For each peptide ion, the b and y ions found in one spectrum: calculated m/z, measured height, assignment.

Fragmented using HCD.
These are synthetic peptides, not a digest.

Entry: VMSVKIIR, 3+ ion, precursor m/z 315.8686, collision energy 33
m/z: 529.382 Int.: 100 "y4",
m/z: 175.119 Int.: 68 "y1",
m/z: 401.287 Int.: 57 "y3",
m/z: 715.482 Int.: 44 "y6",
m/z: 288.203 Int.: 32 "y2",
m/z: 628.450 Int.: 26 "y5",
m/z: 358.245 Int.: 12 "y6++",
m/z: 265.195 Int.: 11 "y4++",
m/z: 423.765 Int.: 10 "y7++",
m/z: 314.729 Int.: 6 "y5++"

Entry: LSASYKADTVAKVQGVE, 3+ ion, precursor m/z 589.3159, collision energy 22
m/z: 148.060 Int.: 100 "y1",
m/z: 809.944 Int.: 81 "b16++",
m/z: 783.412 Int.: 67 "y15++",
m/z: 826.928 Int.: 45 "y16++",
m/z: 760.409 Int.: 34 "b15++",
m/z: 201.123 Int.: 33 "b2",
m/z: 730.409 Int.: 30 "y7",
m/z: 747.894 Int.: 20 "y14++",
m/z: 937.463 Int.: 14 "b9",
m/z: 731.899 Int.: 11 "b14++",
m/z: 659.372 Int.: 10 "y6",
m/z: 704.378 Int.: 10 "y13++",
m/z: 836.415 Int.: 8 "b8",
m/z: 1107.568 Int.: 8 "b11",
m/z: 247.129 Int.: 7 "y2",
m/z: 469.235 Int.: 7 "b9++",
m/z: 518.769 Int.: 6 "b10++",
m/z: 1036.531 Int.: 6 "b10",
m/z: 415.243 Int.: 5 "y8++",
m/z: 418.711 Int.: 4 "b8++",
m/z: 432.209 Int.: 4 "y4",
m/z: 554.288 Int.: 4 "b11++",
m/z: 622.846 Int.: 4 "y12++",
m/z: 829.478 Int.: 4 "y8",
m/z: 365.708 Int.: 3 "y7++"

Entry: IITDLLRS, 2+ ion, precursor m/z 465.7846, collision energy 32
m/z: 704.394 Int.: 100 "y6",
m/z: 488.319 Int.: 22 "y4",
m/z: 817.478 Int.: 17 "y7",
m/z: 603.346 Int.: 12 "y5",
m/z: 227.175 Int.: 11 "b2",
m/z: 375.235 Int.: 4 "y3",
m/z: 262.151 Int.: 2 "y2",
m/z: 443.250 Int.: 2 "b4"

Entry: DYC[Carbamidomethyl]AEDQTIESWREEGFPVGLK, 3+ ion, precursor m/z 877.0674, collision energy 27
m/z: 1096.037 Int.: 100 "y19++",
m/z: 1060.518 Int.: 81 "y18++",
m/z: 995.997 Int.: 63 "y17++",
m/z: 1176.052 Int.: 51 "y20++",
m/z: 439.128 Int.: 34 "b3",
m/z: 767.388 Int.: 29 "y13++",
m/z: 938.484 Int.: 26 "y16++",
m/z: 702.867 Int.: 21 "y12++",
m/z: 823.930 Int.: 21 "y14++",
m/z: 513.340 Int.: 20 "y5",
m/z: 874.454 Int.: 16 "y15++",
m/z: 279.098 Int.: 14 "b2",
m/z: 317.218 Int.: 12 "y3",
m/z: 510.165 Int.: 7 "b4",
m/z: 717.429 Int.: 7 "y7",
m/z: 566.311 Int.: 6 "y10++",
m/z: 659.351 Int.: 6 "y11++"

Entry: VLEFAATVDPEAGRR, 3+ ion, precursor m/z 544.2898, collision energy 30
m/z: 343.191 Int.: 100 "y6++",
m/z: 709.855 Int.: 79 "y13++",
m/z: 645.333 Int.: 51 "y12++",
m/z: 213.160 Int.: 47 "b2",
m/z: 571.799 Int.: 37 "y11++",
m/z: 536.281 Int.: 32 "y10++",
m/z: 685.374 Int.: 25 "y6",
m/z: 500.762 Int.: 17 "y9++",
m/z: 342.202 Int.: 15 "b3",
m/z: 766.397 Int.: 14 "y14++",
m/z: 450.238 Int.: 6 "y8++",
m/z: 175.119 Int.: 5 "y1",
m/z: 459.279 Int.: 4 "y4",
m/z: 400.704 Int.: 3 "y7++",
m/z: 230.143 Int.: 2 "y4++"

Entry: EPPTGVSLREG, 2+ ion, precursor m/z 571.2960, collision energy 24
m/z: 458.248 Int.: 100 "y9++",
m/z: 561.299 Int.: 71 "y5",
m/z: 915.489 Int.: 31 "y9",
m/z: 717.389 Int.: 21 "y7",
m/z: 506.775 Int.: 13 "y10++",
m/z: 660.367 Int.: 13 "y6",
m/z: 361.183 Int.: 12 "y3",
m/z: 474.267 Int.: 10 "y4",
m/z: 818.437 Int.: 9 "y8",
m/z: 227.103 Int.: 7 "b2",
m/z: 205.082 Int.: 2 "y2"

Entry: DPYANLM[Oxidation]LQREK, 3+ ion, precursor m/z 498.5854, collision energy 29
m/z: 641.335 Int.: 100 "y10++",
m/z: 559.803 Int.: 92 "y9++",
m/z: 560.315 Int.: 56 "y4",
m/z: 524.284 Int.: 32 "y8++",
m/z: 147.113 Int.: 26 "y1",
m/z: 213.087 Int.: 19 "b2",
m/z: 467.263 Int.: 17 "y7++",
m/z: 376.150 Int.: 9 "b3",
m/z: 673.399 Int.: 9 "y5",
m/z: 689.861 Int.: 7 "y11++",
m/z: 432.257 Int.: 6 "y3",
m/z: 410.721 Int.: 5 "y6++",
m/z: 447.187 Int.: 3 "b4",
m/z: 820.435 Int.: 3 "y6"

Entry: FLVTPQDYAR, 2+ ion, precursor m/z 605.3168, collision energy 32
m/z: 749.358 Int.: 100 "y6",
m/z: 949.474 Int.: 78 "y8",
m/z: 261.160 Int.: 67 "b2",
m/z: 850.405 Int.: 64 "y7",
m/z: 375.182 Int.: 31 "y6++",
m/z: 409.219 Int.: 13 "y3",
m/z: 360.228 Int.: 10 "b3",
m/z: 425.706 Int.: 7 "y7++",
m/z: 652.305 Int.: 6 "y5",
m/z: 175.119 Int.: 5 "y1",
m/z: 461.276 Int.: 5 "b4",
m/z: 524.246 Int.: 5 "y4",
m/z: 1062.558 Int.: 4 "y9",
m/z: 246.156 Int.: 1 "y2"

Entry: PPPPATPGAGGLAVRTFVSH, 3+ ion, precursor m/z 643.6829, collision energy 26
m/z: 867.968 Int.: 100 "y18++",
m/z: 156.077 Int.: 50 "y1",
m/z: 887.486 Int.: 40 "b19++",
m/z: 243.109 Int.: 29 "y2",
m/z: 843.970 Int.: 26 "b18++",
m/z: 195.113 Int.: 24 "b2",
m/z: 819.442 Int.: 21 "y17++",
m/z: 684.873 Int.: 19 "y14++",
m/z: 916.500 Int.: 14 "y8",
m/z: 794.436 Int.: 7 "b17++",
m/z: 900.457 Int.: 7 "b11",
m/z: 342.177 Int.: 5 "y3",
m/z: 561.303 Int.: 5 "b6",
m/z: 735.397 Int.: 5 "y15++",
m/z: 845.463 Int.: 5 "y7",
m/z: 572.317 Int.: 2 "y11++",
m/z: 746.394 Int.: 2 "y6",
m/z: 770.915 Int.: 2 "y16++"

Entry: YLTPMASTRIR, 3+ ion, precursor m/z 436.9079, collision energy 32
m/z: 466.261 Int.: 100 "y8++",
m/z: 516.785 Int.: 69 "y9++",
m/z: 175.119 Int.: 17 "y1",
m/z: 277.155 Int.: 17 "b2",
m/z: 417.734 Int.: 16 "y7++",
m/z: 573.327 Int.: 16 "y10++",
m/z: 352.214 Int.: 7 "y6++",
m/z: 703.421 Int.: 7 "y6",
m/z: 632.384 Int.: 4 "y5",
m/z: 834.461 Int.: 4 "y7",
m/z: 288.203 Int.: 3 "y2",
m/z: 606.296 Int.: 3 "b5",
m/z: 378.202 Int.: 2 "b3",
m/z: 931.514 Int.: 2 "y8",
m/z: 316.696 Int.: 1 "y5++",
m/z: 545.352 Int.: 1 "y4"